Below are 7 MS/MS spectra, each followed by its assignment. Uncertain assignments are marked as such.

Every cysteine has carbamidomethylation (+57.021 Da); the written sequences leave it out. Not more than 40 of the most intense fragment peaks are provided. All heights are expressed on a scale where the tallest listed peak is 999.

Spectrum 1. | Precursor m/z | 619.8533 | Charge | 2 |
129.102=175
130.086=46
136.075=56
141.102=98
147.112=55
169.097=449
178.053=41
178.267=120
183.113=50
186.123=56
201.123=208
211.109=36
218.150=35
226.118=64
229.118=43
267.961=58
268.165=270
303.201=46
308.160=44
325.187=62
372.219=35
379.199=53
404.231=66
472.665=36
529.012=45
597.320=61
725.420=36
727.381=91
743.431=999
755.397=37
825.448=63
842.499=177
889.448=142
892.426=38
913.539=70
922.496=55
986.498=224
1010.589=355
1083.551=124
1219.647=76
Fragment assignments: 147.11 is y1; 303.20 is y2; 743.43 is y6; 372.22 is y6^2; 842.50 is y7; 913.54 is y8; 1010.59 is y9; 229.12 is b2; 129.10 is y1-H2O; 130.09 is y1-NH3; 725.42 is y6-H2O; 211.11 is b2-H2O; 308.16 is b3-H2O; 379.20 is b4-H2O; 201.12 is a2; 141.10 is PA-CO internal; 169.10 is PA internal; 268.17 is VPA internal
Top candidate: EVPAVPETLK[+27.9949]K
Conf.: probable
Next best: -
Mass error: +0.2 ppm | Explained intensity: 67% | Stretches of unproven order: E1-V2, P6-L9

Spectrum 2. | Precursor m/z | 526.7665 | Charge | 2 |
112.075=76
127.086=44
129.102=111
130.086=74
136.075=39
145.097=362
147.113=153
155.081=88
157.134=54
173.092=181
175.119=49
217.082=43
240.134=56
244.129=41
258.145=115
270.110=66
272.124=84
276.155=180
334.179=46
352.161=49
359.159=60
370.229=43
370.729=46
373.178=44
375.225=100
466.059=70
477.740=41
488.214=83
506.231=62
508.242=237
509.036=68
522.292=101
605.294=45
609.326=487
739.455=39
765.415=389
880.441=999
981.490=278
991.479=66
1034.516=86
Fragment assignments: 147.11 is y1; 276.16 is y2; 375.23 is y3; 522.29 is y4; 609.33 is y5; 765.42 is y6; 880.44 is y7; 981.49 is y8; 173.09 is b2; 129.10 is y1-H2O; 130.09 is y1-NH3; 258.15 is y2-H2O; 155.08 is b2-H2O; 270.11 is b3-H2O; 145.10 is a2; 217.08 is TD internal; 244.13 is K[+27.9949]S internal; 272.12 is DK[+27.9949] internal; 359.16 is DK[+27.9949]S internal
Top candidate: ATDK[+27.9949]SFVEK
Conf.: probable
Next best: -
Mass error: -0.1 ppm | Explained intensity: 74% | Stretches of unproven order: none

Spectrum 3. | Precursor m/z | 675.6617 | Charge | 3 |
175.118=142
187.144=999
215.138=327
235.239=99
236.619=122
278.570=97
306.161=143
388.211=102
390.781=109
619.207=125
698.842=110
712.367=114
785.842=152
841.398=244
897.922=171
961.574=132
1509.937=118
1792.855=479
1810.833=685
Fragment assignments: 175.12 is y1; 306.16 is y2; 841.40 is y14^2; 1810.83 is y15; 215.14 is b2; 187.14 is a2
Top candidate: TLEEEAKT[-18.0106]HEAQIQEMR
Conf.: unlikely
Next best: TLEEEAKTHEAQIQE[-18.0106]MR (unlikely); TLEEEAKTHE[-18.0106]AQIQEMR (unlikely)
The site of the modification is ambiguous.

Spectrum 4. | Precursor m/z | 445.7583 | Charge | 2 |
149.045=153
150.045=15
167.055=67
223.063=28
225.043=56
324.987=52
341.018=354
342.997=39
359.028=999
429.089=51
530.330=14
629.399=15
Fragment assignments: 530.33 is y4; 629.40 is y5
Top candidate: FNVEILR
Conf.: likely
Next best: -

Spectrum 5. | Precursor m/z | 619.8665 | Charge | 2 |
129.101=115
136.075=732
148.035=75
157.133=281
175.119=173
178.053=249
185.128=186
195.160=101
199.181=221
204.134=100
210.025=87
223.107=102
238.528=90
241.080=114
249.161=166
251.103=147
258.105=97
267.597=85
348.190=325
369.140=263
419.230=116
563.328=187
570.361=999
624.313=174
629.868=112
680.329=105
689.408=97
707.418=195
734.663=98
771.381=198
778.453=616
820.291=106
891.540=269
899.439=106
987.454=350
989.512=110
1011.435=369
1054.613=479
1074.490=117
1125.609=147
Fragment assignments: 204.13 is y2; 570.36 is y5; 707.42 is y6; 778.45 is y7; 891.54 is y8; 1054.61 is y9; 563.33 is y10^2; 185.13 is b2; 348.19 is b3; 129.10 is y1-H2O; 157.13 is a2; 419.23 is AYIA internal; 136.08 is imm Y
Top candidate: LAYIAHPK[+27.9949]LGK
Conf.: probable
Next best: -
Mass error: +0.1 ppm | Explained intensity: 53% | Stretches of unproven order: P7-L9, G10-K11

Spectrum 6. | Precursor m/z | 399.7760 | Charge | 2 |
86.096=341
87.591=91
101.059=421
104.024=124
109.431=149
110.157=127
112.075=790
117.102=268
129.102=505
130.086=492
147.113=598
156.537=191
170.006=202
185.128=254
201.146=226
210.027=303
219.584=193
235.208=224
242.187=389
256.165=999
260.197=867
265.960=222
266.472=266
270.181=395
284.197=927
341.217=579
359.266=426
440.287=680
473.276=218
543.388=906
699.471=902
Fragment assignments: 147.11 is y1; 260.20 is y2; 359.27 is y3; 543.39 is y5; 699.47 is y6; 256.17 is b2; 440.29 is b4; 270.18 is b5^2; 129.10 is y1-H2O; 130.09 is y1-NH3; 242.19 is y2-H2O; 185.13 is LA internal; 284.20 is LAV internal; 341.22 is K[+27.9949]LA internal; 86.10 is imm L/I
Top candidate: VK[+27.9949]LAVLK
Conf.: probable
Next best: [+27.9949]-VKLAVLK (unlikely)
The site of the modification is ambiguous.
Mass error: -0.0 ppm | Explained intensity: 70% | Stretches of unproven order: L3-A4

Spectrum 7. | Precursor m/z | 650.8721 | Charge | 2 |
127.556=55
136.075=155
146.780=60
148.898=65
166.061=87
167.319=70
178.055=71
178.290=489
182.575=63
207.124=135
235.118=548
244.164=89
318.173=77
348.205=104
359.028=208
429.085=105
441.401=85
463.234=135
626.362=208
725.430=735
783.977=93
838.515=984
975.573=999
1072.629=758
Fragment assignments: 626.36 is y5; 725.43 is y6; 838.52 is y7; 975.57 is y8; 1072.63 is y9; 463.23 is b4; 207.12 is PH-CO internal; 235.12 is PH internal; 348.21 is PHL internal
Top candidate: LDPHLVLD[-18.0106]QLR
Conf.: probable
Next best: -
Mass error: -0.2 ppm | Explained intensity: 72% | Stretches of unproven order: L1-D2, L7-R11

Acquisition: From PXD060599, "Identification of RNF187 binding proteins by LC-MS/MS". The sample is from Homo sapiens. The enzyme used for digestion was trypsin. Run on Orbitrap Fusion Lumos. Where isotope peaks gave a fragment's charge, it was converted to its singly charged m/z.